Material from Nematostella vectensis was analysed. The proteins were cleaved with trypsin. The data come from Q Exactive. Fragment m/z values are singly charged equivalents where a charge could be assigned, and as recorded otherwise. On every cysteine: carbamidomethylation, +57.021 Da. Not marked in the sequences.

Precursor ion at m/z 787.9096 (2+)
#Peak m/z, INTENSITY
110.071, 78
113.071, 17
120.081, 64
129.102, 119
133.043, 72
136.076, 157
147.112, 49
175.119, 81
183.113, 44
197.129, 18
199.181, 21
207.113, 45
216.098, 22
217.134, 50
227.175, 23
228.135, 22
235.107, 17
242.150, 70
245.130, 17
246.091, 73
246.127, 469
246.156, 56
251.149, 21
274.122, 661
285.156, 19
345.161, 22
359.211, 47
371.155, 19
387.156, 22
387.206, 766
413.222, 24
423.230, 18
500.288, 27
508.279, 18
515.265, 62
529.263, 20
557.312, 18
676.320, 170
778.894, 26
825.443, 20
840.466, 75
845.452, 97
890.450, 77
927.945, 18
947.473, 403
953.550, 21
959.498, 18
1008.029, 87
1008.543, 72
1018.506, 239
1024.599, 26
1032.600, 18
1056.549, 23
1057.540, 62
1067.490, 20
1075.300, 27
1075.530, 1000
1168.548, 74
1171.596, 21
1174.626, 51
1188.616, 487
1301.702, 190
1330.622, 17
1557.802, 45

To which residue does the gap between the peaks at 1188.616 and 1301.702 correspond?
Here the gap is 113.086, a match for leucine or isoleucine (L/I) with its residue mass of 113.084.

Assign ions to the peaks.
175.119 -> y1 +R, 246.156 -> y2 +A, 676.320 -> y6, 890.450 -> y8 +TL, 947.473 -> y9 +G, 1018.506 -> y10 +A, 1075.530 -> y11 +G, 1188.616 -> y12 +L, 1301.702 -> y13 +L, 274.122 -> b2 +CL, 387.206 -> b3 +L, 500.288 -> b4 +L, 557.312 -> b5 +G, 529.263 -> y11-H2O(2+), 1171.596 -> y12-NH3, 133.043 -> a1, 246.127 -> a2, 359.211 -> a3, 199.181 -> int(LL-CO), 227.175 -> int(LL), 242.150 -> int(LGA), 285.156 -> int(NVA)

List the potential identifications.
CLLLGAGTLGCNVAR, 99%

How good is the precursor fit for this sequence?
m/z (calc) = 787.9107; error = -1.4 ppm.

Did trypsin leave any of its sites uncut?
The peptide contains none.

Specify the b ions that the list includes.
b2, b3, b4 and b5.